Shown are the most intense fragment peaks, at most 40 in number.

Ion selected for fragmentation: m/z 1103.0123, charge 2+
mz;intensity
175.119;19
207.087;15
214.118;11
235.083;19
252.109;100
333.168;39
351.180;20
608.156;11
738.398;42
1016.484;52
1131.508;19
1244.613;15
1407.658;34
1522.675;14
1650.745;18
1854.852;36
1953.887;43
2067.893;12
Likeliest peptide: HNVGFQDYIDYDFAMLTR - 90%; NHVGFQDYIDYDFAMLTR - 5%
Two adjacent residues could be the other way round.
Modified residues: none
Chemical formula: C100H141N25O30S
Theoretical neutral mass: 2203.9997 Da
Bond coverage: 10 of 17
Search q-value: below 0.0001
Peaks accounted for for the first candidate:
252.11,b2+
1016.48,y8+
1953.89,y16+
738.40,y6+
333.17,b3-H2O+
1854.85,y15+
1407.66,y11+
351.18,b3+
175.12,y1+
235.08,b2-NH3+
1131.51,y9+
1650.75,y13+
1244.61,y10+
1522.68,y12+
214.12,internal NV

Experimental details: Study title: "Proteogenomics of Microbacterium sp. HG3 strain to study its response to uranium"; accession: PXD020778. Taxon: Microbacterium sp. Recorded for this sample: strain: HG3. Enzyme used for proteolysis: trypsin. The mass spectrometer used for acquisition was Q Exactive HF.